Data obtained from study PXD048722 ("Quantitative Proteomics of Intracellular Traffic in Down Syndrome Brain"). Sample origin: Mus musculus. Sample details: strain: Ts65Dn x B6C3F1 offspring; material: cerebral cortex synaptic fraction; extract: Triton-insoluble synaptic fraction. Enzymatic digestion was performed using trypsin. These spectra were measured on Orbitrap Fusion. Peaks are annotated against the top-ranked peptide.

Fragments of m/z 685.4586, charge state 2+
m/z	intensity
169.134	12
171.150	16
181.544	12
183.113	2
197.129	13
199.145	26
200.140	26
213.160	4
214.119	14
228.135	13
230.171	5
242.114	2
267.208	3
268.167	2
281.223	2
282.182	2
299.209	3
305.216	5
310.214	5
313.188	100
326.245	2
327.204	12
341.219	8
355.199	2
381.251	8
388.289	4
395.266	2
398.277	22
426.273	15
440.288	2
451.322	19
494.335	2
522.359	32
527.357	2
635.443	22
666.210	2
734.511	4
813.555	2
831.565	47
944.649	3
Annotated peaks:
m/z 451.322: y1
m/z 522.359: y2
m/z 635.443: y3
m/z 734.511: y4
m/z 831.565: y5
m/z 944.649: y6
m/z 199.145: b2
m/z 313.188: b3
m/z 426.273: b4
m/z 171.150: a2
m/z 398.277: a4
m/z 169.134: internal PV-CO
m/z 197.129: internal PV
m/z 200.140: internal NI-CO
m/z 213.160: internal VI
m/z 214.119: internal VN
m/z 228.135: internal NI
m/z 310.214: internal IPV
m/z 327.204: internal VNI
m/z 341.219: internal NII
m/z 381.251: internal PVIA
m/z 440.288: internal VNII
m/z 305.216: cleaved tag
Candidate: VVNIIPVIAK(tmtpro)
Match probability: 0.99
PTMs: a TMTpro tag on K10; Elemental formula: C59[13C]7H117N13[15N]2O15; Error: -0.2 ppm; Matched intensity: 90%; Bond coverage: 8 of 9; Protein match: Neuronal-specific septin-3 (Septin3, Q9Z1S5); Position in protein: 199-208; Neutral mass: 1368.903 Da; Order not fixed by the main ion series: none